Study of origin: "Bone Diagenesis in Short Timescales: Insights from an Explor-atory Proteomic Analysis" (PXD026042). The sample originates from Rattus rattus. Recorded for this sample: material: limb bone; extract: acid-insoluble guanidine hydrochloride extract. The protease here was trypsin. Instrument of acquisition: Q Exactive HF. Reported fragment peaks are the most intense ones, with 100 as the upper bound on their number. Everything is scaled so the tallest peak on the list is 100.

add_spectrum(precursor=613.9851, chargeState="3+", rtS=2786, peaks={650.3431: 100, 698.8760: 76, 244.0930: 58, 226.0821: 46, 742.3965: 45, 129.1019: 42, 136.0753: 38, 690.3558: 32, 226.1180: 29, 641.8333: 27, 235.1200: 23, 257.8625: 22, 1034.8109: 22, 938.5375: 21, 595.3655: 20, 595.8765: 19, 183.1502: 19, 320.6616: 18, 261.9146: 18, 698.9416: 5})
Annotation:
m/z 650.3431: y11²⁺
m/z 698.8760: y12²⁺ +P
m/z 742.3965: y13²⁺ +S
m/z 244.0930: b2 +EN
m/z 641.8333: y11-NH3²⁺
m/z 690.3558: y12-NH3²⁺
m/z 226.0821: b2-H2O
Likeliest peptide: ENLSPPLGEC[+57.0215]LLERGR, probable
Calculated monoisotopic mass: 1838.9309 Da
Matched intensity: 56%
Residues whose order the peaks leave open: E1-N2, P6-R16